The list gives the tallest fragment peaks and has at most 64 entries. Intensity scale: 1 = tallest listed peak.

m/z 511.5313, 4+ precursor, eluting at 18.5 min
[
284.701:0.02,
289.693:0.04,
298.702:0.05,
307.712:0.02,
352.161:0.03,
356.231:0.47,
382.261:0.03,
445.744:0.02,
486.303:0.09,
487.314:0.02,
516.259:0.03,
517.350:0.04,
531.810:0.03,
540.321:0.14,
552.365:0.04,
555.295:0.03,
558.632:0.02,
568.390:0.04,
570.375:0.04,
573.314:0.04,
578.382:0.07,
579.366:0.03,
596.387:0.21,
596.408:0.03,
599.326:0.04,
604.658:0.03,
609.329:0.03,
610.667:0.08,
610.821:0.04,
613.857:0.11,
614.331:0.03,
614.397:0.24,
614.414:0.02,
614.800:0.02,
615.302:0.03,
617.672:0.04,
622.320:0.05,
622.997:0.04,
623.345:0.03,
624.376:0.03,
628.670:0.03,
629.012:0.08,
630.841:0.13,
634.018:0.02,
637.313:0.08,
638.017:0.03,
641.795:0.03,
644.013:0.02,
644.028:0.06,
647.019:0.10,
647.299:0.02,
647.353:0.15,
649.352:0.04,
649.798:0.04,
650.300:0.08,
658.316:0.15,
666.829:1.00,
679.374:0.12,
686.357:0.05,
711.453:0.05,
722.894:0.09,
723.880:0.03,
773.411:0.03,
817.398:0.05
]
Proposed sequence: NVRQTSMFPRDPKRLTP - 99%
PTMs: none | Elemental formula: C88H147N29O25S | Theoretical neutral mass: 2042.0844 Da | Mass error: +5.7 ppm | Intensity explained: 61% | Bonds covered: 10 of 16 | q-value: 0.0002 | From protein: Aspartate--tRNA ligase, cytoplasmic (Dars1, Q922B2) | Residues: 485-501 | Taxon: Mus musculus | Residues the ladder does not order: N1-V2, P9-D11, R14-P17
Interpreted peaks: {"298.702": "y5-H2O^2", "356.231": "y6^2", "486.303": "y4", "516.259": "internal FPRD", "531.810": "y9-NH3^2", "540.321": "y9^2", "558.632": "y14^3", "596.387": "y5-H2O", "599.326": "b5", "610.667": "y15^3", "613.857": "y10^2", "614.397": "y5", "658.316": "b11-NH3^2", "666.829": "b11^2", "679.374": "y11^2", "686.357": "b6", "711.453": "y6", "722.894": "y12^2", "773.411": "y13^2", "817.398": "b7"}

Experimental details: The sample analysed here came from Mus musculus. Sample conditions: material: liver; extract: endogenous peptide extract. Data were acquired on peptides that had not been treated with a protease. The instrument was timsTOF HT.